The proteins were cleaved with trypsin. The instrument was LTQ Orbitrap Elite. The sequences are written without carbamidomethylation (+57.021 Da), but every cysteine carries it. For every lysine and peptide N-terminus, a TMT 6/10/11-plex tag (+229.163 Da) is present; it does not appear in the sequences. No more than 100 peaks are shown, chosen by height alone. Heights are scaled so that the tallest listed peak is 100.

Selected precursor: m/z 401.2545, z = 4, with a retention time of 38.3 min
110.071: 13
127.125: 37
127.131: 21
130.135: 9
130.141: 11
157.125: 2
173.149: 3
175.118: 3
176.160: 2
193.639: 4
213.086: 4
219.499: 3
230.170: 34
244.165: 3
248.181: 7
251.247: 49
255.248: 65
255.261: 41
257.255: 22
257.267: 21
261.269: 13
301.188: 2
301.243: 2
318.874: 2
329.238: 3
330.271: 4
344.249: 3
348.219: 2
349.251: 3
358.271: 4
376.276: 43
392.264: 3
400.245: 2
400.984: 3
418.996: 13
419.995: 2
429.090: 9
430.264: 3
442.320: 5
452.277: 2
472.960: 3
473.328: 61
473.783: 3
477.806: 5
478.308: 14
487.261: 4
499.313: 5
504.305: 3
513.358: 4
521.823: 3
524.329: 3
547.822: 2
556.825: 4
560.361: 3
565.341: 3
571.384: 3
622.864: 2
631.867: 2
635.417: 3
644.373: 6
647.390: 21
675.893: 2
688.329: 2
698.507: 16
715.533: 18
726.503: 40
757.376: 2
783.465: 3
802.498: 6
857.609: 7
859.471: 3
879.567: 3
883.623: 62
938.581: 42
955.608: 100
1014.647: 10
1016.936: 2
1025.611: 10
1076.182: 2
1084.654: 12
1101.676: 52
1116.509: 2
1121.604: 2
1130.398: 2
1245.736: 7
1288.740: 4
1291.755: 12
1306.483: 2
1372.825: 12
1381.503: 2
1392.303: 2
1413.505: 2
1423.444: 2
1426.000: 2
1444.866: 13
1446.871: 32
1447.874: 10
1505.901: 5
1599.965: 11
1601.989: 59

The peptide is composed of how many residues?
It contains 8 residues.

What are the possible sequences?
RKPDSSPK
Estimated probability: 0.99
Runners-up: n/a

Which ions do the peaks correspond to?
reporter ion 127.125 | reporter ion 127.131 | reporter ion 130.135 | reporter ion 130.141 | b1^2 193.639 | whole tag 230.170 | b5^3 348.219 | y1 376.276 | y2 473.328 | b4^2 478.308 | b5^2 521.823 | b6-17^2 556.825 | y3 560.361 | b6^2 565.341 | y4 647.390 | a2 715.533 | b2-17 726.503 | y6 859.471 | b4-17 938.581 | b4 955.608 | b5-17 1025.611 | p 1601.989

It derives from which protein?
ATPase family AAA domain containing 3A (A0A3Q2EJQ0), residues 651 to 658.

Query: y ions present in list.
y1, y2, y3, y4 and y6.

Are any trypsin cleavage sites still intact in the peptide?
1, C-terminal to R1.

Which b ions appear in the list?
b1, b4, b5 and b6.